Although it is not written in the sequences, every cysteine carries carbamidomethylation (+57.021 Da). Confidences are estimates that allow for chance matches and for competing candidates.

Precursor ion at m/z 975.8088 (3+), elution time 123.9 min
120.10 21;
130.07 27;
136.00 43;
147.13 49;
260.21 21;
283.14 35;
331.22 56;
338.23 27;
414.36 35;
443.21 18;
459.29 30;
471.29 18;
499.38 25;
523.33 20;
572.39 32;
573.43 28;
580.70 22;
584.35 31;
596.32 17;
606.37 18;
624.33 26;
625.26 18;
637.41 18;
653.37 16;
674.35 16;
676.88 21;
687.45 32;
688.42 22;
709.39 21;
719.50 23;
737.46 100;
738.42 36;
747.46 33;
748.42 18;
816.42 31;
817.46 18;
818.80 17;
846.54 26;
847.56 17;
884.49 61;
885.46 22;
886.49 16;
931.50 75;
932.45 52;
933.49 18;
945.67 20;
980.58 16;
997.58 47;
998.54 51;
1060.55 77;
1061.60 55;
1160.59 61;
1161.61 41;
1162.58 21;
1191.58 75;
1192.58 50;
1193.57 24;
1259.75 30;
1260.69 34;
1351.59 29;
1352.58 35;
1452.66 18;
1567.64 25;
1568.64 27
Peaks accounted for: 120.10 -> imm. F, 130.07 -> y1-NH3, 136.00 -> imm. Y, 147.13 -> y1, 260.21 -> y2, 283.14 -> b3, 331.22 -> y3, 459.29 -> y4, 499.38 -> b9 2+, 572.39 -> y5, 596.32 -> a6 or y10 2+, 606.37 -> b6-H2O, 624.33 -> b6, 687.45 -> y6, 709.39 -> a7, 719.50 -> b7-H2O, 737.46 -> b7 or b13 2+, 816.42 -> y7, 817.46 -> y7 isotope, 884.49 -> b8, 885.46 -> b8 isotope, 931.50 -> y8, 932.45 -> y8 isotope, 980.58 -> b9-NH3, 997.58 -> b9, 1060.55 -> y9, 1061.60 -> y9 isotope, 1160.59 -> b10, 1161.61 -> b10 isotope, 1191.58 -> y10, 1192.58 -> y10 isotope, 1259.75 -> b11, 1351.59 -> y11, 1452.66 -> y12, 1567.64 -> y13, 1568.64 -> y13 isotope
Proposed peptides: {"GPQMPLIFLYVVDTCMEDEDLQALK": "99%"}
PTMs: only the fixed ones
Formula: C130H205N29O41S3
Intensity explained: 67%
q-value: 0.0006
Measured neutral mass: 2924.405 Da
Stretches of unproven order: G1-Q3, M4-L6, I7-F8

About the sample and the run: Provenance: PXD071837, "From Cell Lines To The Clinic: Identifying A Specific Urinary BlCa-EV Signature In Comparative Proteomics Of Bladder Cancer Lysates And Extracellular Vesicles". organism=Homo sapiens. Proteins were subjected to digestion with trypsin. Spectra were recorded on Orbitrap Eclipse using HCD fragmentation. Fragments were measured at unit resolution, so match them within 0.5 m/z.